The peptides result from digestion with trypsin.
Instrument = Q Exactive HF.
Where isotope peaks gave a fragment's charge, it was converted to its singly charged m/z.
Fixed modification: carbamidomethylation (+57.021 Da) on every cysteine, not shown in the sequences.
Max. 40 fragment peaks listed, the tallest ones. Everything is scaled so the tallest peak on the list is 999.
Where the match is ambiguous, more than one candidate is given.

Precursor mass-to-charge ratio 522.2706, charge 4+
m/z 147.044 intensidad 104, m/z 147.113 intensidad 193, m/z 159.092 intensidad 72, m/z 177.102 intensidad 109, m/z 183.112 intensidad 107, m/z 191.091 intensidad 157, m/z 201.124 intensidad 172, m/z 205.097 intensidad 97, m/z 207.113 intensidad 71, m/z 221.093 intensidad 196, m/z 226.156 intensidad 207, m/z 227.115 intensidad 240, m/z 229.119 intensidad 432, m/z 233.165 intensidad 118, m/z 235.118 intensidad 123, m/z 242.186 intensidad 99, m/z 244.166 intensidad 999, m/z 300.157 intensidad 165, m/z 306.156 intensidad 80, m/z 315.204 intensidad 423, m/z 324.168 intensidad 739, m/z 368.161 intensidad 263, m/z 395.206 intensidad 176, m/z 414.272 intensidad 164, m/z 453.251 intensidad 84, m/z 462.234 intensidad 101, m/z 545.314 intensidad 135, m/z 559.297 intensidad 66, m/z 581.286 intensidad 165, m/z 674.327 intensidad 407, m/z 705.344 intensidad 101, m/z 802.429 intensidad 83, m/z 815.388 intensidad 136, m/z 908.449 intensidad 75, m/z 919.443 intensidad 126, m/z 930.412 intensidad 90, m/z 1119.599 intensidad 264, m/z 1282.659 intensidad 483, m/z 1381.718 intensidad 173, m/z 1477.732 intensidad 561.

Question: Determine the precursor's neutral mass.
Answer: Result 2085.053 Da; calc: (m/z − 1.00728) × 4.

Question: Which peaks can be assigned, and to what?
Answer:
- y(1), 147.113
- y(2), 244.166
- y(3), 315.204
- y(4), 414.272
- y(5), 545.314
- y(6), 705.344
- y(8), 919.443
- y(13), 1477.732
- b(2), 221.093
- b(3), 368.161
- b(11), 1282.659
- b(12), 1381.718
- y(2)-18, 226.156
- int(GF-28), 177.102
- int(GF), 205.097
- int(IK), 242.186
- int(PPQHV), 559.297
- int(PPQHVD), 674.327

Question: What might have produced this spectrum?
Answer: YGFIKPPQHVDVCMVAPK
Reliability: 0.99

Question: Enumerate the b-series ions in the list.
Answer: b2, b3, b11 and b12.

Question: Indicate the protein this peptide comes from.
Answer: Ketol-acid reductoisomerase (NADP(+)) (ilvC, A0ABY3YYL1), residues 114 to 131.

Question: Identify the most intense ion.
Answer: mz=244.166; ion=y(2); description=the last 2 residues (PK), charge 1+